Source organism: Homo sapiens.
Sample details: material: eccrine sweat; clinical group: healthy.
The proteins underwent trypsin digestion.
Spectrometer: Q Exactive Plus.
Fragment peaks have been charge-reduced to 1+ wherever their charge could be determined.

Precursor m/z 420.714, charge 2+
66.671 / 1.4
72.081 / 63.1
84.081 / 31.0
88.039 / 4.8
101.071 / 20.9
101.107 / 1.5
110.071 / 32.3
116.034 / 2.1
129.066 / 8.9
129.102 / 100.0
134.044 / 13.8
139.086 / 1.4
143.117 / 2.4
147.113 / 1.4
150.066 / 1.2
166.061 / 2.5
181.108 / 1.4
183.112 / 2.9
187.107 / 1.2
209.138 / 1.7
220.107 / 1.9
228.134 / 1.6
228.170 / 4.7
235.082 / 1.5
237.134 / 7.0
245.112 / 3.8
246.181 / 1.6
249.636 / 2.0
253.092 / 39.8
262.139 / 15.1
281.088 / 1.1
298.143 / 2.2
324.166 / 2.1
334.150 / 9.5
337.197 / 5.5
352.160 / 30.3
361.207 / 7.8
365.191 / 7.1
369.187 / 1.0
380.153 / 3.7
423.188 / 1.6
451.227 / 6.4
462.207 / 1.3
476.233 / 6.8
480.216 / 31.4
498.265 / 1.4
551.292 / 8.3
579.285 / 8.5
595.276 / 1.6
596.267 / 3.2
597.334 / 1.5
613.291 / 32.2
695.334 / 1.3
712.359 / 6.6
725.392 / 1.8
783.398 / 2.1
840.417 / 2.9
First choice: GAVHDVKD
Probability correct: 0.99
Lower-ranked matches: none found
Formula: C35H57N11O13
Bonds covered: 7 of 7
From protein: Dermcidin (DCD, P81605)
Specificity: one end was not made by the enzyme
Fragment annotation:
ion	m/z
y1	134.044
y2	262.139
y3	361.207
y4	476.233
y5	613.291
y6	712.359
y7	783.398
b2	129.066
b3	228.134
b4	365.191
b5	480.216
b6	579.285
y1-H2O	116.034
y2-NH3	245.112
y5-H2O	595.276
y5-NH3	596.267
y5-H2O++	298.143
y6-NH3	695.334
b5-H2O	462.207
a2	101.071
a4	337.197
a6	551.292
precursor	840.417
internal VH-CO	209.138
internal VK	228.170
internal VH	237.134
internal HD	253.092
internal VHD	352.160
internal VHDV	451.227
imm(V)	72.081
imm(K-NH3)	84.081
imm(D)	88.039
imm(K)	101.107
imm(H)	110.071